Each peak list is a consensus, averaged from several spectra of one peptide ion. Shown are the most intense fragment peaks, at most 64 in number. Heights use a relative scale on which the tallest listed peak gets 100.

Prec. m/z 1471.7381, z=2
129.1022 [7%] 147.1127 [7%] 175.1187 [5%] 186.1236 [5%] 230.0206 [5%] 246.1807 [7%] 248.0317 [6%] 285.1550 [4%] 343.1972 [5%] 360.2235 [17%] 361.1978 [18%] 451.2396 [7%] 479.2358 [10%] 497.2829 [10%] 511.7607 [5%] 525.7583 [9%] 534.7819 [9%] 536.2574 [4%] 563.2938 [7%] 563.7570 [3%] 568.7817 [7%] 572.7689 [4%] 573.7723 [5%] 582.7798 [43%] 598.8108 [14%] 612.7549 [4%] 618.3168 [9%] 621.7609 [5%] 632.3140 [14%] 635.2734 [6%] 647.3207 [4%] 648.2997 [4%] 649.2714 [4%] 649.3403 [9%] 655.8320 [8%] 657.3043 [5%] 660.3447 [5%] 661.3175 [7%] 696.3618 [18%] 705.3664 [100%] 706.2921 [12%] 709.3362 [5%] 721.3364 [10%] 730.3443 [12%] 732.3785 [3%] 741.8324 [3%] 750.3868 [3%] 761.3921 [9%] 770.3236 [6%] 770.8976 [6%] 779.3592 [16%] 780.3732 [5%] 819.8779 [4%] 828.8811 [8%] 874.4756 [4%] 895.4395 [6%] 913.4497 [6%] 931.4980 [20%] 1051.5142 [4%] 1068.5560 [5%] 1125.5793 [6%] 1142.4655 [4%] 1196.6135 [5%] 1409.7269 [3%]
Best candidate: IAKAATFAT(ph)S(ph)LGLKVNAGHGLTYHNVK (possible, 40%) / IAKAAT(ph)FATS(ph)LGLKVNAGHGLTYHNVK (unlikely, 30%) / IAKAAT(ph)FAT(ph)SLGLKVNAGHGLTYHNVK (unlikely, 20%)
Peak identities (best match): 705.3664 y(13)²⁺, 931.4980 y(8), 696.3618 y(13)-H2O²⁺, 360.2235 y(3), 497.2829 y(4), 761.3921 y(6), 246.1807 y(2), 147.1127 y(1), 129.1022 y(1)-H2O, 1125.5793 y(10), 660.3447 y(5), 343.1972 y(3)-NH3, 1196.6135 y(11), 1068.5560 y(9), 285.1550 internal VNA, 874.4756 y(7), 1409.7269 y(13)

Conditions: The sample comes from Escherichia coli. The fragments were produced by HCD.